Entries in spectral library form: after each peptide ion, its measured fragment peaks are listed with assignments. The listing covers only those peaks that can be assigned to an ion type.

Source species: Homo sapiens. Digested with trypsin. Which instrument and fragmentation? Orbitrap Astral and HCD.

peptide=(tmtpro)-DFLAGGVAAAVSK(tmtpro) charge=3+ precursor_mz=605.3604
m/z: 120.0804 | I: 6 [imm. F]
m/z: 186.0883 | I: 8 [internal AGG]
m/z: 242.1491 | I: 5 [internal LAG]
m/z: 305.2137 | I: 11 [whole tag]
m/z: 345.7266 | I: 5 [y4-H2O++]
m/z: 451.3194 | I: 41 [y1+]
m/z: 538.3508 | I: 42 [y2+]
m/z: 567.3103 | I: 11 [b2+]
m/z: 637.4186 | I: 22 [y3+]
m/z: 662.3850 | I: 13 [b3-H2O+]
m/z: 680.3925 | I: 23 [b3+]
m/z: 708.4561 | I: 13 [y4+]
m/z: 751.4321 | I: 10 [b4+]
m/z: 808.4474 | I: 12 [b5+]
m/z: 865.4749 | I: 100 [b6+]
m/z: 964.5465 | I: 7 [b7+]
m/z: 1177.6552 | I: 8 [b10+]
Est. probability: 99%

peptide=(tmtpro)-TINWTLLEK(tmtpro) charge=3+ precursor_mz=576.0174
m/z: 159.0914 | I: 75 [imm. W]
m/z: 215.1382 | I: 10 [internal TL]
m/z: 281.6828 | I: 8 [y2-H2O++]
m/z: 305.2135 | I: 29 [whole tag]
m/z: 406.2618 | I: 25 [b1+]
m/z: 451.3181 | I: 37 [y1+]
m/z: 519.3450 | I: 32 [b2+]
m/z: 538.8130 | I: 5 [y6-NH3++]
m/z: 562.3524 | I: 29 [y2-H2O+]
m/z: 580.3605 | I: 98 [y2+]
m/z: 633.3881 | I: 100 [b3+]
m/z: 693.4459 | I: 92 [y3+]
m/z: 806.5286 | I: 31 [y4+]
m/z: 819.4667 | I: 9 [b4+]
m/z: 902.5063 | I: 44 [b5-H2O+]
m/z: 920.5147 | I: 14 [b5+]
Est. probability: 99%

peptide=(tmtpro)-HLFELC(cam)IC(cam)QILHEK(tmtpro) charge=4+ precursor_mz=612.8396
m/z: 110.0712 | I: 29 [imm. H]
m/z: 120.0803 | I: 61 [imm. F]
m/z: 221.6394 | I: 32 [b1++]
m/z: 242.1490 | I: 7 [internal QI]
m/z: 246.1266 | I: 14 [internal LC(cam)-CO]
m/z: 249.1221 | I: 13 [internal FE-CO]
m/z: 274.1210 | I: 17 [internal LC(cam)]
m/z: 277.1168 | I: 17 [internal FE]
m/z: 278.1819 | I: 26 [b2++]
m/z: 289.0956 | I: 22 [internal C(cam)Q]
m/z: 305.2144 | I: 9 [whole tag]
m/z: 351.7163 | I: 7 [b3++]
m/z: 359.2117 | I: 20 [y3++]
m/z: 402.1808 | I: 25 [internal IC(cam)Q]
m/z: 414.2791 | I: 23 [a1+]
m/z: 416.2371 | I: 73 [b4++]
m/z: 434.1501 | I: 10 [internal C(cam)IC(cam)]
m/z: 442.2719 | I: 100 [b1+]
m/z: 451.3192 | I: 56 [y1+]
m/z: 472.7789 | I: 34 [b5++]
m/z: 515.2670 | I: 7 [internal IC(cam)QI]
m/z: 555.3561 | I: 65 [b2+]
m/z: 562.3537 | I: 13 [y2-H2O+]
m/z: 580.3615 | I: 81 [y2+]
m/z: 616.3397 | I: 15 [y7++]
m/z: 672.8880 | I: 11 [y8++]
m/z: 689.3532 | I: 7 [b8++]
m/z: 702.4204 | I: 11 [b3+]
m/z: 717.4194 | I: 47 [y3+]
m/z: 752.8969 | I: 14 [y9++]
m/z: 809.4409 | I: 25 [y10++]
m/z: 830.5065 | I: 28 [y4+]
m/z: 831.4653 | I: 20 [b4+]
m/z: 943.5887 | I: 7 [y5+]
m/z: 1217.6672 | I: 7 [b7+]
Est. probability: 99%